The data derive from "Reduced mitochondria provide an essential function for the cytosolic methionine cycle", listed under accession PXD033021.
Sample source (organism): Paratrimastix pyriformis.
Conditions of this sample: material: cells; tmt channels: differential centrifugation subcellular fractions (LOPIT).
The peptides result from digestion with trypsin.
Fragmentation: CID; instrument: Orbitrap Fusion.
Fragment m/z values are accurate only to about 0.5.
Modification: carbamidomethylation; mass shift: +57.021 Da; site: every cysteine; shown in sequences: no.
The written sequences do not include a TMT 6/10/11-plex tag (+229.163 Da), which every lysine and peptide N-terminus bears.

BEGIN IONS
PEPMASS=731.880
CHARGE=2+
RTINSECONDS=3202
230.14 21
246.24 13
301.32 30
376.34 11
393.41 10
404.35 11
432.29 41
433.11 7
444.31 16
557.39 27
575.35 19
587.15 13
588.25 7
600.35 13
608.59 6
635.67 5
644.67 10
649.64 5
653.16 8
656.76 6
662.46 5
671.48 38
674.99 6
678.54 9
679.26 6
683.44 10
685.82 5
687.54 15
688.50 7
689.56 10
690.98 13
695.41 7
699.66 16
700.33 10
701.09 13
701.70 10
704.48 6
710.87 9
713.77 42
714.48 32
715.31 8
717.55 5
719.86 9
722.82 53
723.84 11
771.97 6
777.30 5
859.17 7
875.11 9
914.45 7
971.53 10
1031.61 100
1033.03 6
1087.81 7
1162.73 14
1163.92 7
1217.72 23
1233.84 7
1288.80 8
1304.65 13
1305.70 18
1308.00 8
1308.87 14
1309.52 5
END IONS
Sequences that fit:
* AMPATASAGTEAR, probability 0.99
Chemical formula: C57[13C]4H104N17[15N]O21S; Calculated monoisotopic mass: 1461.7449 Da; Matched intensity: 36%; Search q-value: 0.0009; From protein: PKD/REJ-like domain-containing protein (PAPYR_10479, A0ABQ8U5X0); Observed mass: 1461.745 Da; Order not shown by the fragments: P3-A4, T5-E11
Annotation: 1031.61 (y11); 722.82 (p-18^2); 432.29 (b2); 301.32 (b1); 1217.72 (b11); 1162.73 (y12); 246.24 (y2); 600.35 (b4); 404.35 (a2); 683.44 (b5-18); 1288.80 (b12); 433.11 (b2 13C); 1163.92 (y12 13C)